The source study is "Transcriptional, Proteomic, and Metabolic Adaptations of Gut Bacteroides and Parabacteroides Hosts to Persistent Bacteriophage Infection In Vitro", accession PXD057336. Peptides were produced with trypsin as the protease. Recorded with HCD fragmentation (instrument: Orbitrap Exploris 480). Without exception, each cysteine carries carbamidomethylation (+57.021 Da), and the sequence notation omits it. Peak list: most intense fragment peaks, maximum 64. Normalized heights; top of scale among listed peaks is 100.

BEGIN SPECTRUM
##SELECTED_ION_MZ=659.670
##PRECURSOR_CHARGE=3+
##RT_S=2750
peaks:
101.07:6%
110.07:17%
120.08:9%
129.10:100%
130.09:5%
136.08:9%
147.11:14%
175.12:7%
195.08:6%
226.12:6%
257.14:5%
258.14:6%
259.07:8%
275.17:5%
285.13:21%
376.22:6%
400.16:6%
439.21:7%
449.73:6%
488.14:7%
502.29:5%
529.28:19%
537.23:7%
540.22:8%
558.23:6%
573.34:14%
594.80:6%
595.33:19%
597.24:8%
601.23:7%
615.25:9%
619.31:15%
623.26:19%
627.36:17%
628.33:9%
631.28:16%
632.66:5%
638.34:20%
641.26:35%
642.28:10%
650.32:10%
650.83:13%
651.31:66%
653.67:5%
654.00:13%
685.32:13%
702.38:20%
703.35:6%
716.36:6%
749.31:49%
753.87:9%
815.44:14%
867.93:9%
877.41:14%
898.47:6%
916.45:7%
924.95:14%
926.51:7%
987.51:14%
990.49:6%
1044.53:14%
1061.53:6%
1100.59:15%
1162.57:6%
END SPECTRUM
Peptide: KNDLTGSVTAIKPDEM[Oxidation]NK (prob. 99%)
Theoretical neutral mass: 1975.9885 Da | Matched intensity: 43% | Bonds covered: 12 of 17 | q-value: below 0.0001 | Neutral mass: 1975.988 Da
Annotated peaks: y1-H2O = 129.10, y1-NH3 = 130.09, y1 = 147.11, b2-NH3 = 226.12, y7++ = 439.21, b9-H2O++ = 449.73, y4 = 537.23, precursor-CH4SO+++ = 638.34, precursor-H2O+++ = 653.67, precursor-NH3+++ = 654.00, y6-CH4SO = 685.32, y13++ = 703.35, b7 = 716.36, y6 = 749.31, y14++ = 753.87, y16++ = 867.93, y7 = 877.41, b9-H2O = 898.47, y17-NH3++ = 916.45, y17++ = 924.95, b10 = 987.51, y8 = 990.49, y9 = 1061.53, b11 = 1100.59, y10 = 1162.57
Probably co-isolated: QM[Oxidation]DNLEANLQK/2 at m/z 660.31, with y2 = 275.17, y4 = 502.29, y5 = 573.34, y6 = 702.38, y9 = 1044.53